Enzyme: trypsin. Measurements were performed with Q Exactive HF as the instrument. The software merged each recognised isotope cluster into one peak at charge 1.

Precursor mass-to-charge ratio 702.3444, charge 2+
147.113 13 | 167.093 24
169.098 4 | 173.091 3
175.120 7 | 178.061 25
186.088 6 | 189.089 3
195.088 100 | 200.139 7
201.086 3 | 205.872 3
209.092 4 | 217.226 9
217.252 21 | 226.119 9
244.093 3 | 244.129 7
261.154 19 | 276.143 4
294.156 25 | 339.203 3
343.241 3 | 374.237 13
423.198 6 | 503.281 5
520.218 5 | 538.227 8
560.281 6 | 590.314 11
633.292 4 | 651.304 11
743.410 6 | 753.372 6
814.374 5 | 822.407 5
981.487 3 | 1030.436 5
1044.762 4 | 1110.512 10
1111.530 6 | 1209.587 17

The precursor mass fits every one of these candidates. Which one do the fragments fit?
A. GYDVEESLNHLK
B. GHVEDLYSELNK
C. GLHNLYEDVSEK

Answer: B
Match counts for b and y ions: 1 for A, 16 for B and 1 for C.

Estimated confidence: 99%
Fragment matches:
* 147.113 = y1
* 261.154 = y2
* 374.237 = y3
* 503.281 = y4
* 590.314 = y5
* 753.372 = y6
* 981.487 = y8
* 1110.512 = y9
* 1209.587 = y10
* 195.088 = b2
* 294.156 = b3
* 423.198 = b4
* 538.227 = b5
* 651.304 = b6
* 814.374 = b7
* 1030.436 = b9
* 244.129 = y2-NH3
* 276.143 = b3-H2O
* 520.218 = b5-H2O
* 633.292 = b6-H2O
* 167.093 = a2